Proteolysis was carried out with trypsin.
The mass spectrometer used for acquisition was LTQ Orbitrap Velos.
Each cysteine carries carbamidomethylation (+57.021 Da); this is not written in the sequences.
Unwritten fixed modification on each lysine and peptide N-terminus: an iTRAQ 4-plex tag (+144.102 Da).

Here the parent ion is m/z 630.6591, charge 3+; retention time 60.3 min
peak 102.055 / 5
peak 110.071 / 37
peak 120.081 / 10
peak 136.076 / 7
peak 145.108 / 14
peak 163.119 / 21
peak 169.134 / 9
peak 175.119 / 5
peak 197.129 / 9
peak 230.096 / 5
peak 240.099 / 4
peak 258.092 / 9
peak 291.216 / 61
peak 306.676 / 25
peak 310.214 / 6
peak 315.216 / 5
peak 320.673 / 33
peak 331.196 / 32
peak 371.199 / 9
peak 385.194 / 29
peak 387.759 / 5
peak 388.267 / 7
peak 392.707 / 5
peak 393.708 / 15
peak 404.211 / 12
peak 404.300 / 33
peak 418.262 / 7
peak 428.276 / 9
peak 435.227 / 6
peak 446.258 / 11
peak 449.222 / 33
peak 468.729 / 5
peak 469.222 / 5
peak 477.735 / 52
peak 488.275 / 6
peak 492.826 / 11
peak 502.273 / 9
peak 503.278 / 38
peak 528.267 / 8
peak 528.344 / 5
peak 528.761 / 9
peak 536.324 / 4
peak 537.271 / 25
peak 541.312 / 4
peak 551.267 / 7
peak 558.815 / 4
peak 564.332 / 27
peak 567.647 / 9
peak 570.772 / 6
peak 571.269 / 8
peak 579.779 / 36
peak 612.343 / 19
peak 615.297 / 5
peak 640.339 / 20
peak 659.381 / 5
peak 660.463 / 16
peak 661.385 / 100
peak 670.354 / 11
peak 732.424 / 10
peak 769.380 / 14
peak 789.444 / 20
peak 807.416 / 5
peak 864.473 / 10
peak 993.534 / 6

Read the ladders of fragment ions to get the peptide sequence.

Taking the precursor at m/z 630.6591 with its charge of 3+, we get a neutral mass of 1888.955 Da.

y ions, from the C-terminus, starting at water plus a proton (19.018):
y1 291.216: +272.198 = K(+144.10)
y2 404.300: +113.084 = L/I
y3 564.332: +160.032 = C(+57.02)
y4 661.385: +97.053 = P
y5 732.424: +71.039 = A
y6 789.444: +57.020 = G
y8 993.534: +204.090 = a gap (could be F + G, in either order)
Step from the last y ion to MH+: 896.43 = an open gap

The b ladder begins at 1.007 (a proton) and is read from the N-terminus:
b 446.258: +445.251 = an open gap
b 503.278: +57.020 = G
b 640.339: +137.061 = H
b 769.380: +129.041 = E

Across the two ladders, b 769.380 to the complement of y 993.534: 128.06 = Q

These singly charged ions give only part of the sequence: {445.251}GHEQ{204.090}GAPCLK. I and L are not distinguished.

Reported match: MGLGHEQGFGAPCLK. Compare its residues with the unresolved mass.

445.251 Da is [+144.1021]-MGL, whose residues add up to 445.248.
204.090 Da is GF, whose residues add up to 204.090.
The whole peptide comes to 1888.953 Da, against 1888.955 measured.

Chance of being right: 99%
Labelled peaks:
- 102.055: imm E
- 110.071: imm H
- 120.081: imm F
- 145.108: whole tag
- 230.096: int PC-CO
- 258.092: int PC
- 291.216: y1
- 320.673: b5^2
- 331.196: y4^2
- 385.194: b6^2
- 404.300: y2
- 418.262: a3
- 446.258: b3
- 449.222: b7^2
- 468.729: b8-H2O^2
- 469.222: b8-NH3^2
- 477.735: b8^2
- 503.278: b4
- 551.267: b9^2
- 564.332: y3
- 570.772: b10-H2O^2
- 571.269: b10-NH3^2
- 579.779: b10^2
- 612.343: a5
- 615.297: b11^2
- 640.339: b5
- 661.385: y4
- 732.424: y5
- 769.380: b6
- 789.444: y6
- 993.534: y8